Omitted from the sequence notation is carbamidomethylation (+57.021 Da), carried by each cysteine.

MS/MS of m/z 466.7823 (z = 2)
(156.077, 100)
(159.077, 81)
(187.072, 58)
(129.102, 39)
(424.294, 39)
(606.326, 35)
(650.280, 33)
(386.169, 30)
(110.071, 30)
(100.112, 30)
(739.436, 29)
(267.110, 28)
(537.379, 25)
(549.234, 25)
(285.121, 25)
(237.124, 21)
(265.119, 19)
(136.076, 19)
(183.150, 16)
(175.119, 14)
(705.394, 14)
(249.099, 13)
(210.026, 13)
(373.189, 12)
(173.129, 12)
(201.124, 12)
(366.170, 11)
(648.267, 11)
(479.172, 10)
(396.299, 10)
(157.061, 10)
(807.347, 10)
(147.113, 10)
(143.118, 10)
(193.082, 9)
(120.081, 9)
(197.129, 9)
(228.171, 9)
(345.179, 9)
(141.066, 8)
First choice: KVVPFQSK, fairly confident
Modifications: none
Calculated mass: 931.5491 Da
Share of listed intensity explained: 19%
Bonds covered: 4 of 7
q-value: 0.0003
Source protein: Guanine nucleotide-binding protein-like 3 (Gnl3, Q8CI11)
Protein positions: 220-227
Observed mass: 931.550 Da
Matched peaks:
- y1, 147.113
- y5, 606.326
- y6, 705.394
- b2, 228.171
- b4, 424.294
- y1-H2O, 129.102
- y3-NH3, 345.179
- a4, 396.299
- immonium F, 120.081

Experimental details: Species of origin: Mus musculus. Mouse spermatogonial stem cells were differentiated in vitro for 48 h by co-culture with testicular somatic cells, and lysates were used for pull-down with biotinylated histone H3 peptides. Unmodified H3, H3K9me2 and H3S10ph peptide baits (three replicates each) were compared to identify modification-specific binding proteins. Sample conditions: strain: EGFP-SSC cell line; material: spermatogonial stem cell lysate; time: 48 h differentiation co-culture; extract: biotin-streptavidin peptide pull-down, on-bead digest. Proteolysis was carried out with trypsin. The spectra were recorded on Orbitrap Fusion Lumos. Processing: isotope clusters collapsed and converted to charge 1; other peaks left as measured.